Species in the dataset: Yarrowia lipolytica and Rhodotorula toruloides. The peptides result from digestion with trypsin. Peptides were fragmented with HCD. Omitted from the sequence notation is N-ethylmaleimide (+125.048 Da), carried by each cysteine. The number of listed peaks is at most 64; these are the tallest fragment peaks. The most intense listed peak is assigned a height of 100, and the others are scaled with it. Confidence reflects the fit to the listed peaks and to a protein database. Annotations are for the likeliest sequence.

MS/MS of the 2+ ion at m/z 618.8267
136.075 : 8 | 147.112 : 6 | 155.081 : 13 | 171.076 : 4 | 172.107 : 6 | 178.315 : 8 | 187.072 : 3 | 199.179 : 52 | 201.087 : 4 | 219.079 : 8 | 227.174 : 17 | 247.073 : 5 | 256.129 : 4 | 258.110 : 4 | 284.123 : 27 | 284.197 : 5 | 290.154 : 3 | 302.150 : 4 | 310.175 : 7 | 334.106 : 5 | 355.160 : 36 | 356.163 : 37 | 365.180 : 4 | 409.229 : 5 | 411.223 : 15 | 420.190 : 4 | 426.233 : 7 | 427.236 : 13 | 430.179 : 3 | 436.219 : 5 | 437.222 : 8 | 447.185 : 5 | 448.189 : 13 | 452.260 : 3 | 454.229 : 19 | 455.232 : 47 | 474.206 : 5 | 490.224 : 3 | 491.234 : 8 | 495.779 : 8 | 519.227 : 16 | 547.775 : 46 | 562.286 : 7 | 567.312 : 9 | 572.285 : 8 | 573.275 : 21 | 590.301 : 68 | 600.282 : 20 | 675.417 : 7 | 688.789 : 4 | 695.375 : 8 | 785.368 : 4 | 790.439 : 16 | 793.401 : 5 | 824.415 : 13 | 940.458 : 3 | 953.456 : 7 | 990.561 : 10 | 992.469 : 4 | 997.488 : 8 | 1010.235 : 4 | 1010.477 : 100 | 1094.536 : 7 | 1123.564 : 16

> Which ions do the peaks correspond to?
y1: 147.112
y2: 310.175
y3: 411.223
y5: 567.312
y6: 695.375
y7: 824.415
y8: 953.456
y9: 1010.477
y10: 1123.564
y10²⁺: 562.286
b2: 227.174
b3: 284.197
y9-H2O: 992.469
a2: 199.179
imm. Y: 136.075

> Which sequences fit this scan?
LLGEEQGVTYK [firm]